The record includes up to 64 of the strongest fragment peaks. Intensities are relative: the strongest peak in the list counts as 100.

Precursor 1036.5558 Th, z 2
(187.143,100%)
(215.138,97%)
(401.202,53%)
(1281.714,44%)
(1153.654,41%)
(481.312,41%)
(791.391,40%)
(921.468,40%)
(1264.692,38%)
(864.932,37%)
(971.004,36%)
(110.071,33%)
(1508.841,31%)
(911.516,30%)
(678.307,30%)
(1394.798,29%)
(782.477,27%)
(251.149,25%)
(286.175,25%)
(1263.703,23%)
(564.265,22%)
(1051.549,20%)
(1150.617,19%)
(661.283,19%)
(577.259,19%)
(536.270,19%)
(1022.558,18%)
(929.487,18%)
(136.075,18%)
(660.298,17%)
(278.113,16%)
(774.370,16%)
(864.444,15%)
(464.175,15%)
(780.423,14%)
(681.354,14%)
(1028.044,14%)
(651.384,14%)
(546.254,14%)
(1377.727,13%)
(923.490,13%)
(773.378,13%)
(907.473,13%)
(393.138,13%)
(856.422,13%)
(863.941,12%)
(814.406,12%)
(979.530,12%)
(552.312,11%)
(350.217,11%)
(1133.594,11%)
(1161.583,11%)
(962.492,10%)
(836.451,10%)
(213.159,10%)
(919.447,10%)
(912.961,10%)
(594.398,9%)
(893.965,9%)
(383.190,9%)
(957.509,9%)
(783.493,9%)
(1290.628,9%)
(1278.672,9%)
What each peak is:
| m/z | ion |
|---|---|
| 481.312 | y4 |
| 594.398 | y5 |
| 782.477 | y7 |
| 911.516 | y8 |
| 1153.654 | y9 |
| 1281.714 | y10 |
| 1394.798 | y11 |
| 1508.841 | y12 |
| 836.451 | y13^2 |
| 893.965 | y14^2 |
| 929.487 | y15^2 |
| 215.138 | b2 |
| 286.175 | b3 |
| 401.202 | b4 |
| 564.265 | b5 |
| 678.307 | b6 |
| 791.391 | b7 |
| 919.447 | b8 |
| 1161.583 | b9 |
| 1290.628 | b10 |
| 864.932 | b14^2 |
| 921.468 | b15^2 |
| 971.004 | b16^2 |
| 213.159 | y2-H2O |
| 1263.703 | y10-H2O |
| 1264.692 | y10-NH3 |
| 383.190 | b4-H2O |
| 546.254 | b5-H2O |
| 660.298 | b6-H2O |
| 661.283 | b6-NH3 |
| 773.378 | b7-H2O |
| 774.370 | b7-NH3 |
| 856.422 | b14-NH3^2 |
| 912.961 | b15-NH3^2 |
| 962.492 | b16-NH3^2 |
| 187.143 | a2 |
| 536.270 | a5 |
| 1133.594 | a9 |
| 1028.044 | prec-NH3^2 |
| 251.149 | internal-LH |
| 278.113 | internal-YN |
| 350.217 | internal-HLV |
| 393.138 | internal-DYN |
| 464.175 | internal-ADYN |
| 110.071 | Imm-H |
| 136.075 | Imm-Y |
Peptide call: TLADYNIQK[+114.0429]ESTLHLVL - tentative or TLADYNIQK[+114.0429]ESTLHLVI - tentative
Measured neutral mass: 2071.097 Da

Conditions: Biological source: Arabidopsis thaliana. The sample: material: seedling; treatment: dexamethasone (DEX); dose: 10 uM; time: 6 h; medium: Murashige and Skoog medium; extract: ubiquitin remnant (K-ε-GG) peptide immunoprecipitation. Digestion protease: trypsin. Tandem mass spectra were obtained on Q Exactive Plus by means of HCD fragmentation.